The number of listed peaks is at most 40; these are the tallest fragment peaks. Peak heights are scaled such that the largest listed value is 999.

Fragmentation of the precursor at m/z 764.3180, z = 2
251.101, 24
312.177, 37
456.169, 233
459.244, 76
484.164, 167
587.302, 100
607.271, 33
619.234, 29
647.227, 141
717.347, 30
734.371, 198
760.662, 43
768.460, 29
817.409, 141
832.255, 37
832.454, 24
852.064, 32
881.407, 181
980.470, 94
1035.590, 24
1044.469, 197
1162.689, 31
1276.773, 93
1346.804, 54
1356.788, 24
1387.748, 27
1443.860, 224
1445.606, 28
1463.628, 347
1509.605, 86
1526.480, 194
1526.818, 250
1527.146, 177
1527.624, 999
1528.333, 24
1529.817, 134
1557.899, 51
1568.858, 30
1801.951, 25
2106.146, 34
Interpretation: C[Pyro-carbamidomethyl]PGWYM[Oxidation]FQFHR (prob. 70%) / something unlisted (prob. 30%)
Identified fragments:
- 1527.624: precursor
- 456.169: a(4)
- 734.371: y(5)
- 1044.469: y(7)
- 881.407: y(6)
- 484.164: b(4)
- 817.409: y(6)-CH4SO
- 647.227: b(5)
- 587.302: y(4)
- 980.470: y(7)-CH4SO
- 459.244: y(3)
- 312.177: y(2)
- 717.347: y(5)-NH3
- 619.234: a(5)

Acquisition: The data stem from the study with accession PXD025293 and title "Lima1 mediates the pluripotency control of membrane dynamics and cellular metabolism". The biological source of the sample is Mus musculus. Experimental condition: treatment: proximity-dependent biotinylation of Lima1 interactors; extract: anti-biotin antibody enrichment of biotinylated peptides. The peptides come from proteins digested with trypsin. The mass spectrometer was timsTOF Pro. Note that fragments of known charge are reported as if singly charged.